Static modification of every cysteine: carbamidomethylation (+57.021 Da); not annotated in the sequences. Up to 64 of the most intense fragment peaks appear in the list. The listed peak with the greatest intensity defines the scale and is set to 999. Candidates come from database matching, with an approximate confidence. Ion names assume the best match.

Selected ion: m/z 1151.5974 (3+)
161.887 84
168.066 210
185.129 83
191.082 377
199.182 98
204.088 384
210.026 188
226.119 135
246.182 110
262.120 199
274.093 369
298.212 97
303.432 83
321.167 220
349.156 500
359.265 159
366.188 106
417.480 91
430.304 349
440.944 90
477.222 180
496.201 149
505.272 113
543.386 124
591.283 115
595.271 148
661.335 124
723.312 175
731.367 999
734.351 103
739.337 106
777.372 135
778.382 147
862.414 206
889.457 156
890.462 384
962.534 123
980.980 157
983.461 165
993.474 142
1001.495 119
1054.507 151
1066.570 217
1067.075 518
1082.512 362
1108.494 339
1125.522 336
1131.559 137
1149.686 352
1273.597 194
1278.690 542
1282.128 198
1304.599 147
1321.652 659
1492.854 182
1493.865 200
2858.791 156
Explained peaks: y2 +VK (246.182), y3 +L (359.265), y4 +A (430.304), y5 +L (543.386), y11 (1149.686), y14 +TLE (1492.854), y20^2 (1066.570), b1 +(carb)-F (191.082), b2 +A (262.120), b3 +S (349.156), b9 (1125.522), b11 +PV (1321.652), b23^2 (1282.128), b9-NH3 (1108.494), b11-NH3 (1304.599), b23-NH3^2 (1273.597), internal ALL (298.212), internal PGGHQ (477.222), internal PQLDHW (777.372), y20^2 M+1 (1067.075), y14 M+1 (1493.865)
ID: (carb)-FASPQLDHWPVPGGHQYTLEATSYALLALVK, possible

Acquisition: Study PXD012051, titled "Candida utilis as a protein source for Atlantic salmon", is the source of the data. The sample was obtained from Salmo salar. Recorded for this sample: material: blood plasma. The proteins had been digested by trypsin. The peptides were measured on Q Exactive.